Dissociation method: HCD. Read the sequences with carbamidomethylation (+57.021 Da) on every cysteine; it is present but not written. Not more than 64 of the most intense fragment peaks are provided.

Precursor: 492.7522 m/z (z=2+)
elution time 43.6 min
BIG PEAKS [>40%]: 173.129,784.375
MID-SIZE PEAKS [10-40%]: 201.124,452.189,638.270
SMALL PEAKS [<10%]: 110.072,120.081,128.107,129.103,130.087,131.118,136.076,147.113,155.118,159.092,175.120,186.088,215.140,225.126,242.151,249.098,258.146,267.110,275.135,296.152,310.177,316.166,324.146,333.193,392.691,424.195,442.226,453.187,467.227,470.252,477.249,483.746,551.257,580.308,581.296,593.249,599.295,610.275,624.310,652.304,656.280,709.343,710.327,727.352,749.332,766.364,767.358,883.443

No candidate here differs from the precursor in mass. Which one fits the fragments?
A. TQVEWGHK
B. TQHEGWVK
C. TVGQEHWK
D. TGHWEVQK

Choice C, TVGQEHWK.

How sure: very strong, 99%
Annotated peaks: 147.113: y1; 333.193: y2; 470.252: y3; 599.295: y4; 727.352: y5; 784.375: y6; 392.691: y6++; 883.443: y7; 442.226: y7++; 201.124: b2; 258.146: b3; 652.304: b6; 129.103: y1-H2O; 130.087: y1-NH3; 316.166: y2-NH3; 709.343: y5-H2O; 710.327: y5-NH3; 766.364: y6-H2O; 173.129: a2; 624.310: a6; 483.746: precursor-H2O++; 186.088: internal GQ; 249.098: internal EH-H2O; 267.110: internal EH; 296.152: internal HW-CO; 324.146: internal HW; 452.189: internal GQEH; 453.187: internal EHW; 110.072: immonium H; 159.092: immonium W